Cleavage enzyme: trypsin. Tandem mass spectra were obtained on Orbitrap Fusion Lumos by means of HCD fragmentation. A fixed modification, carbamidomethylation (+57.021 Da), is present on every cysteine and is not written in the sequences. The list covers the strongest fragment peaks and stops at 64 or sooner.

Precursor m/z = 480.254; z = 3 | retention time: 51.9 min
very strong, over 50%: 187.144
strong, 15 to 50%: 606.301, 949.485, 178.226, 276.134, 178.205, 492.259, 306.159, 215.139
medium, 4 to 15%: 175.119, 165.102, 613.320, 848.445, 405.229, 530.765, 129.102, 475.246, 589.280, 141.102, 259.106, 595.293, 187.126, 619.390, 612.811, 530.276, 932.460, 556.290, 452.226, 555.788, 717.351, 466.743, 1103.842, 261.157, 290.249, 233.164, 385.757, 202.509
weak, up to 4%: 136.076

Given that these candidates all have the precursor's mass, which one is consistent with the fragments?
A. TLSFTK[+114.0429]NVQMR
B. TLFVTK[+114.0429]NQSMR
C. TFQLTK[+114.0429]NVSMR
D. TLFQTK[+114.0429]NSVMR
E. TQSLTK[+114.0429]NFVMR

(D)
For the b and y ions, the match counts are 4 for A, 4 for B, 7 for C, 10 for D and 3 for E.

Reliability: 99%
Interpreted peaks:
mz,ion
175.12,y1+
306.16,y2+
405.23,y3+
492.26,y4+
606.30,y5+
848.45,y6+
949.49,y7+
475.25,y7++
612.81,y9++
215.14,b2+
589.28,y5-NH3+
932.46,y7-NH3+
530.28,y8-H2O++
530.77,y8-NH3++
187.14,a2+
276.13,FQ internal